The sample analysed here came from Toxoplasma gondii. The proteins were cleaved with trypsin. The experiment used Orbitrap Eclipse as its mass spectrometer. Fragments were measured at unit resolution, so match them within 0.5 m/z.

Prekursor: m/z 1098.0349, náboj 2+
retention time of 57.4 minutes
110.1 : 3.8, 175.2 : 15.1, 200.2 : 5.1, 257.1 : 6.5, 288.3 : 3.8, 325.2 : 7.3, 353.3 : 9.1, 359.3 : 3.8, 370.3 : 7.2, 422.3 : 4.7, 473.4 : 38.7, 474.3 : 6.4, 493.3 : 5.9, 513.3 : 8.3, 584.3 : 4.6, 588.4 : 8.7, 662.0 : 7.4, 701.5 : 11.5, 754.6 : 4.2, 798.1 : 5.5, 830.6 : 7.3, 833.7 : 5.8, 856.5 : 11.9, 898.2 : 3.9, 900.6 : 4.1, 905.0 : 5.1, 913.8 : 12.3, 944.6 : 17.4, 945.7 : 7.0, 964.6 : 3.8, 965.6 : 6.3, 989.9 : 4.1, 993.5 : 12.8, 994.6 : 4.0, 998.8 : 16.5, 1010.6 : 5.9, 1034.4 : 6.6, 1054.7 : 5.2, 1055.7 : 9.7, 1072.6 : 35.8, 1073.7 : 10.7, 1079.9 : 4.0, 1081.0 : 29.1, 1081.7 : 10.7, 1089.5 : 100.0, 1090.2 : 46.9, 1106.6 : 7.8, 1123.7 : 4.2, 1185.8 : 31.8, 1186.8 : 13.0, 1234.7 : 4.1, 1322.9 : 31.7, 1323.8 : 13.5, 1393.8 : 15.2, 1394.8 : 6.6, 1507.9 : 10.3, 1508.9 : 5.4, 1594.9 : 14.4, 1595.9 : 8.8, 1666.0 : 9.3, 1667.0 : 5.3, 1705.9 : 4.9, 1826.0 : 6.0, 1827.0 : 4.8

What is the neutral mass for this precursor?
It comes to 2194.055 Da, via (m/z − 1.00728) × 2.

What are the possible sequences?
1) QAGLC[Carbamidomethyl]ASNAHLQNELDNAIR - high, 99%

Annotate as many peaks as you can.
- 110.1: Imm-H
- 175.2: y1
- 200.2: b2
- 257.1: b3
- 288.3: y2
- 353.3: b4-NH3
- 359.3: y3
- 370.3: b4
- 473.4: y4
- 474.3: y4 isotope
- 513.3: b5-NH3
- 584.3: b6-NH3
- 588.4: y5
- 662.0: y11^2+
- 701.5: y6
- 754.6: y13^2+
- 798.1: y14^2+
- 830.6: y7
- 833.7: y15^2+
- 856.5: b9-NH3
- 913.8: y16^2+
- 944.6: y8
- 945.7: y8 isotope
- 993.5: b10-NH3
- 994.6: b10-NH3 isotope
- 998.8: y18^2+
- 1010.6: b10
- 1034.4: y19^2+
- 1054.7: y9-H2O
- 1055.7: y9-NH3
- 1072.6: y9
- 1073.7: y9 isotope
- 1089.5: p-H2O^2+
- 1106.6: b11-NH3
- 1123.7: b11
- 1185.8: y10
- 1186.8: y10 isotope
- 1234.7: b12-NH3
- 1322.9: y11
- 1323.8: y11 isotope
- 1393.8: y12
- 1394.8: y12 isotope
- 1507.9: y13
- 1508.9: y13 isotope
- 1594.9: y14
- 1595.9: y14 isotope
- 1666.0: y15
- 1667.0: y15 isotope
- 1705.9: b16-NH3
- 1826.0: y16
- 1827.0: y16 isotope

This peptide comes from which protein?
Uncharacterized protein (TGME49_258090, S8GBZ2), residues 534 to 553.

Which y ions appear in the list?
y1, y2, y3, y4, y5, y6, y7, y8, y9, y10, y11, y12, y13, y14, y15, y16, y18 and y19.

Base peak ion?
What appears at m/z 1089.5 is p-H2O^2+, namely the whole peptide after loss of water.